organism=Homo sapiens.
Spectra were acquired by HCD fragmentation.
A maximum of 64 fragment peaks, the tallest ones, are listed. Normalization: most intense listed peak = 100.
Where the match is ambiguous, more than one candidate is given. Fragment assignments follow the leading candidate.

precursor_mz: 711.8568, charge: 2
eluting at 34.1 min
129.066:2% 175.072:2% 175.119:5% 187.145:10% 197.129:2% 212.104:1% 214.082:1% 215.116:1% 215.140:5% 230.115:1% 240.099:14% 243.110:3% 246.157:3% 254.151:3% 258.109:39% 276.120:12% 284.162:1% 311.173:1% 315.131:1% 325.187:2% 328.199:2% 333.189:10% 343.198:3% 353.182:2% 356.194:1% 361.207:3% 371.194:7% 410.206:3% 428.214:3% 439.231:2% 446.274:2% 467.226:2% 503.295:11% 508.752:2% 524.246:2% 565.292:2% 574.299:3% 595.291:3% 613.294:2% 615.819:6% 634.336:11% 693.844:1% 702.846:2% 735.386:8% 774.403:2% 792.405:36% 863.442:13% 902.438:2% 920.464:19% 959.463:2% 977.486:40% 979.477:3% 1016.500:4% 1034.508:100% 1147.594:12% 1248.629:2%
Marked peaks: 175.119 is y1 | 246.157 is y2 | 333.189 is y3 | 446.274 is y4 | 503.295 is y5 | 634.336 is y6 | 735.386 is y7 | 792.405 is y8 | 863.442 is y9 | 920.464 is y10 | 977.486 is y11 | 1034.508 is y12 | 1147.594 is y13 | 574.299 is y13^2 | 1248.629 is y14 | 175.072 is b2 | 276.120 is b3 | 1016.500 is y12-H2O | 508.752 is y12-H2O^2 | 565.292 is y13-H2O^2 | 615.819 is y14-H2O^2 | 258.109 is b3-H2O | 371.194 is b4-H2O | 428.214 is b5-H2O | 613.294 is b8-H2O | 702.846 is prec-H2O^2 | 129.066 is int GA | 187.145 is int TL-CO | 197.129 is int TL-H2O | 212.104 is int AGT-H2O | 215.140 is int TL | 230.115 is int AGT | 243.110 is int GGGA
Suggested sequence: SSTLGGGAGTMGLSAR, confident
Calculated monoisotopic mass: 1421.6933 Da
Mass error: +4.1 ppm
Neutral mass: 1421.699 Da
Order taken from the database: none